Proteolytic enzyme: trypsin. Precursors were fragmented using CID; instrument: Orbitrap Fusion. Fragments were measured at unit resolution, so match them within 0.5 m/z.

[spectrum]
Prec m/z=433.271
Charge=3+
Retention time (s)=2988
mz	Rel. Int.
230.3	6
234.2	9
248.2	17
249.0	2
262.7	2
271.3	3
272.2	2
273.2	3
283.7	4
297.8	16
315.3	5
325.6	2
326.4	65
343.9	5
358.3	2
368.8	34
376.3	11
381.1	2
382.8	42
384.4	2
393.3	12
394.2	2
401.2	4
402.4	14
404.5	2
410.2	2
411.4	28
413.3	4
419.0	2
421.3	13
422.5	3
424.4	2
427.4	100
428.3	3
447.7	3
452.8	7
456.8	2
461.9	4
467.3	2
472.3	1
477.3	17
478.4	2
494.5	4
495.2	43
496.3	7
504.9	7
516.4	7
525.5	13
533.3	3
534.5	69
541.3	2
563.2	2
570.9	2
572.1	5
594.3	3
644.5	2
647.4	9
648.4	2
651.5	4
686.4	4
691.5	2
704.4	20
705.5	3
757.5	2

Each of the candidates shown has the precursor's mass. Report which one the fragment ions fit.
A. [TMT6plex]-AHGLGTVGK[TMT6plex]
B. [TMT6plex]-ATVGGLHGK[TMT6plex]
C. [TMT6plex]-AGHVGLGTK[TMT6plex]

The peptide is [TMT6plex]-AGHVGLGTK[TMT6plex] (C). Matched ions (b and y): 5 for A, 3 for B and 16 for C.

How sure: 99%
Peak labels:
248.2	b3(2+)
273.2	a1
297.8	b4(2+)
326.4	b5(2+)
376.3	y1
382.8	b6(2+)
393.3	y6-H2O(2+)
402.4	y6(2+) or b7-H2O(2+)
411.4	b7(2+)
427.4	p-H2O(3+)
467.3	a3
477.3	y2
478.4	y2+i
495.2	b3
496.3	b3+i
534.5	y3
594.3	b4
647.4	y4
648.4	y4+i
651.5	b5
704.4	y5
705.5	y5+i